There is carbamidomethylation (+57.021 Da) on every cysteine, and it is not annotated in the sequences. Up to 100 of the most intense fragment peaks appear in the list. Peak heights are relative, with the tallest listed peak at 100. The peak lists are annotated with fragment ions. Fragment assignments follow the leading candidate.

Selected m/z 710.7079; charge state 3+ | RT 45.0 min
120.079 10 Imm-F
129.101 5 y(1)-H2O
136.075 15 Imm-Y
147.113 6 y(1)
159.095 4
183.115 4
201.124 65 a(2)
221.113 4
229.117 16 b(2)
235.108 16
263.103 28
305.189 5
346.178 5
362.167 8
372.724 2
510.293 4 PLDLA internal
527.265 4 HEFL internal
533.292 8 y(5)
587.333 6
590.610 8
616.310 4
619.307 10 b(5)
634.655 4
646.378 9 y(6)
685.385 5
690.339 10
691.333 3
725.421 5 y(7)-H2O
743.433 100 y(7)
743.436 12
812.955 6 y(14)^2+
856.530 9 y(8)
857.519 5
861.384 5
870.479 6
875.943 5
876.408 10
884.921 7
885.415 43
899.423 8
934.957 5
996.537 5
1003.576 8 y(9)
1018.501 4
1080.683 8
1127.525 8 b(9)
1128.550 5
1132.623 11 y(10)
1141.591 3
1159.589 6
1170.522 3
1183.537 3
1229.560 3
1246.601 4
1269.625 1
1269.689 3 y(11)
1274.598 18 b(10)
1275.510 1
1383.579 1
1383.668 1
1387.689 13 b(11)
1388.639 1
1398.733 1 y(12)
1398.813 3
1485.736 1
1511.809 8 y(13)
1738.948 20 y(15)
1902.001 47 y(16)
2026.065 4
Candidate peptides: {"DLYNLLEHEFLPLDLASK": "99%"}
Precursor mass error: -1.2 ppm | Matched intensity: 59% | Backbone bonds with an ion: 13 of 17 | Protein match: Topless-related protein (CEY00_Acc07803, A0A2R6RD71) | Location: 494-511 | Protein's organism: Actinidia chinensis

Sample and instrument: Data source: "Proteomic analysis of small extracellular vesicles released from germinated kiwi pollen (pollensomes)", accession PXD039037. Sample origin: Actinidia chinensis. Recorded for this sample: material: extracellular vesicles from pollen; treatment: germinated pollen; medium: germination medium (10% sucrose, boric acid, calcium nitrate). Proteolysis was carried out with trypsin. These spectra were measured on TripleTOF 6600.